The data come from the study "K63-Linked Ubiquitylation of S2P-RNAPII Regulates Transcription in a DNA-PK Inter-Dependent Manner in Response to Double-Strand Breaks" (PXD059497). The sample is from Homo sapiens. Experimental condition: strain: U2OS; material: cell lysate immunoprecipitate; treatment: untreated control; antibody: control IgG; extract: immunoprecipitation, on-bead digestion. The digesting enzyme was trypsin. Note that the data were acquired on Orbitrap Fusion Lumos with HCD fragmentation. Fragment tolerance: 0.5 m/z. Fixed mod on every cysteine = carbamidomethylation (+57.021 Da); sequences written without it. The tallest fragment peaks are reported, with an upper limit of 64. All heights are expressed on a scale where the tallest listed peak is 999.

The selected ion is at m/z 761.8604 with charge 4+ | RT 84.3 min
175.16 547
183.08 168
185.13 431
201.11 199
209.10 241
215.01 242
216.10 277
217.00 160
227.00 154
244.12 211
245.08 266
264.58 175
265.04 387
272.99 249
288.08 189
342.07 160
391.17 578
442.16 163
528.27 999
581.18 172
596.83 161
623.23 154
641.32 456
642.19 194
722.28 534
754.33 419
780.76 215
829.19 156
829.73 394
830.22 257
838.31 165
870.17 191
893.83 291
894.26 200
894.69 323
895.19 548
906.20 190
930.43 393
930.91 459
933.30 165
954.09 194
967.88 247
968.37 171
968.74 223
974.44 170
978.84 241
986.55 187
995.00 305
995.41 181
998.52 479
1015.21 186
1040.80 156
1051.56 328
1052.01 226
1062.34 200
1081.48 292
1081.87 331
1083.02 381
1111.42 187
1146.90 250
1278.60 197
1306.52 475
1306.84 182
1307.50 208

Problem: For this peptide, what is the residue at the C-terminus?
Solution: Arginine, written R.

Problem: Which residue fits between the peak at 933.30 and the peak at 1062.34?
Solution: With a residue mass of 129.04, glutamate (E) matches the gap of 129.04.

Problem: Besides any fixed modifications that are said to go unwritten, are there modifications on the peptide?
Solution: No, none.

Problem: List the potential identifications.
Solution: SQNRNGEFELMHVDEFIDELLHSER
How sure: 0.99

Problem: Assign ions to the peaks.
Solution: {"y_4": 528.27, "y_3": 391.17, "y_1": 175.16, "b_12 2+": 722.28, "y_8": 998.52, "b_11": 1306.52, "y_5": 641.32, "y_6": 754.33, "b_14 2+": 829.73, "b_18 2+": 1081.87, "b_15 2+": 893.83, "b_2": 216.10, "b_16 2+": 967.88, "b_4 2+": 244.12, "b_9": 1062.34, "a_11": 1278.60, "y_5 isotope": 642.19, "y_14 2+": 870.17, "y_24 3+": 986.55, "y_9": 1111.42, "y_4 2+": 264.58, "b_8": 933.30}

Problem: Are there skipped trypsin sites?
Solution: Yes, 1: after R4.

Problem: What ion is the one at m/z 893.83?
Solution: The peak at m/z 893.83 comes from b_15 2+, that is, the first 15 residues (SQNRNGEFELMHVDE), charge 2+.

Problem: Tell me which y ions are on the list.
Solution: y1, y3, y4, y5, y6, y8, y9, y14 and y24.

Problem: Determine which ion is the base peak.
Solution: Ion: y_4. m/z: 528.27. Corresponds to the last 4 residues (HSER), charge 1+.